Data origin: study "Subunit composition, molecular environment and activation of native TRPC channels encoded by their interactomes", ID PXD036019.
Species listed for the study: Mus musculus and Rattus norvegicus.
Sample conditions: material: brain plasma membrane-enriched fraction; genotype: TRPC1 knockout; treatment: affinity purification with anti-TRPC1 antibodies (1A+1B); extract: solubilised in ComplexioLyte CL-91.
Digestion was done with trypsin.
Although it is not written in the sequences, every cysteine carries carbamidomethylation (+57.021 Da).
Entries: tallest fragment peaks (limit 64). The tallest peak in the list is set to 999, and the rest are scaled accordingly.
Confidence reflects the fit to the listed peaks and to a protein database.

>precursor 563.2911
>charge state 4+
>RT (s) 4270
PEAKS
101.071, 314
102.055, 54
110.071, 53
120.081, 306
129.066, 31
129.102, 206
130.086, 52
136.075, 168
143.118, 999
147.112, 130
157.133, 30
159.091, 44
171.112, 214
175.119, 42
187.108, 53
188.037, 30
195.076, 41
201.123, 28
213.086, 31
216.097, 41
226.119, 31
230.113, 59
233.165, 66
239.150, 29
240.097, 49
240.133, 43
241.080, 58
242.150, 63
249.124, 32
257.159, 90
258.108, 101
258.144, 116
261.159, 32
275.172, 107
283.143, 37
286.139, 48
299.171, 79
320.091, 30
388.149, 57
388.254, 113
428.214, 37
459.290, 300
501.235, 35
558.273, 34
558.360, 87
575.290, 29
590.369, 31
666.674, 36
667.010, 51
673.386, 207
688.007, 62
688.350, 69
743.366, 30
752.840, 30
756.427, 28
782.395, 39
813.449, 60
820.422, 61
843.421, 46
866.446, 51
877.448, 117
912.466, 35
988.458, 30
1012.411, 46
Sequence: GIQEFLDKVSQQGM[Oxidation]DVALQK, high, 99%
PTMs: oxidation on M14; Monoisotopic mass: 2249.1362 Da; Error: -0.4 ppm; Intensity explained: 75%; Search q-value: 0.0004; Observed mass: 2249.135 Da; Residues whose order the peaks leave open: G1-I2, F5-Q12
Peak labels: y1+ 147.112; y2+ 275.172; y3+ 388.254; y4+ 459.290; y5+ 558.360; y6+ 673.386; y7+ 820.422; y8+ 877.448; b2+ 171.112; b3+ 299.171; b4+ 428.214; y1-H2O+ 129.102; y1-NH3+ 130.086; y2-H2O+ 257.159; y2-NH3+ 258.144; y7-CH4SO+ 756.427; y8-CH4SO+ 813.449; a2+ 143.118; internal VS 187.108; internal SQ 216.097; internal QE-CO 230.113; internal FL-CO 233.165; internal QE-H2O 240.097; internal IQ 242.150; internal QE 258.108; internal FL 261.159; internal DVA 286.139; internal GM[Oxidation]D 320.091; Imm-Q 101.071; Imm-E 102.055; Imm-F 120.081